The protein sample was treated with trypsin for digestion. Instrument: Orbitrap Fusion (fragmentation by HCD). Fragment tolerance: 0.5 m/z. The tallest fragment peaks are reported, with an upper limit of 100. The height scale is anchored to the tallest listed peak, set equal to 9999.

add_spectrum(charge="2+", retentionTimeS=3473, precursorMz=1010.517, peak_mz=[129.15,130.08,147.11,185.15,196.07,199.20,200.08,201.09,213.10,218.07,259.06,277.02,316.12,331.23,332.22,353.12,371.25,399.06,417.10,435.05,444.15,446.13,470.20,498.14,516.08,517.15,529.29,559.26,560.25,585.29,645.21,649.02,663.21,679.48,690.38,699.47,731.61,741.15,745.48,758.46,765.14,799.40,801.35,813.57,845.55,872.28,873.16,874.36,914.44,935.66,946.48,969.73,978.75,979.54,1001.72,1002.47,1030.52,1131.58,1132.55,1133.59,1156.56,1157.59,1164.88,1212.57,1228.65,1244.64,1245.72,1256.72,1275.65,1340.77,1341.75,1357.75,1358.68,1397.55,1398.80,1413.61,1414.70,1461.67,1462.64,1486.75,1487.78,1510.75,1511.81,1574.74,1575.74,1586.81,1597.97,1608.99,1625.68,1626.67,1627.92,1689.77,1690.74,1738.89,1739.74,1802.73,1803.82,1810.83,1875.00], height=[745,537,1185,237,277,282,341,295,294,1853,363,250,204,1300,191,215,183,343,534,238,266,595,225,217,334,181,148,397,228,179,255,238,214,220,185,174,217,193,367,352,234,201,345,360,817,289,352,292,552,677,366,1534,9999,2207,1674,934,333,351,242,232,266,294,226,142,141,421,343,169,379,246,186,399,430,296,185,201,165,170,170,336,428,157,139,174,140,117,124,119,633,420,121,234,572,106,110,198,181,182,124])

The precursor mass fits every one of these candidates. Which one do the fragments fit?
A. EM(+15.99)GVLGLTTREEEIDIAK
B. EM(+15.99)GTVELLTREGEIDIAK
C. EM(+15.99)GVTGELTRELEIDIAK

B, EM(+15.99)GTVELLTREGEIDIAK.

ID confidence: secure
Fragment matches: 147.11 -> y1, 218.07 -> y2, 331.23 -> y3, 446.13 -> y4, 559.26 -> y5, 745.48 -> y7, 1030.52 -> y9, 1131.58 -> y10, 1244.64 -> y11, 1357.75 -> y12, 679.48 -> y12++, 1486.75 -> y13, 277.02 -> b2, 435.05 -> b4, 663.21 -> b6, 1275.65 -> b11, 1461.67 -> b13, 1574.74 -> b14, 1689.77 -> b15, 845.55 -> b15++, 129.15 -> y1-H2O, 200.08 -> y2-H2O, 1340.77 -> y12-NH3, 259.06 -> b2-H2O, 316.12 -> b3-H2O, 417.10 -> b4-H2O, 645.21 -> b6-H2O, 758.46 -> b7-H2O, 1001.72 -> prec-H2O++, 1002.47 -> prec-NH3++, 1132.55 -> y10 iso1, 1245.72 -> y11 iso1, 1341.75 -> y12-NH3 iso1, 1462.64 -> b13 iso1, 1575.74 -> b14 iso1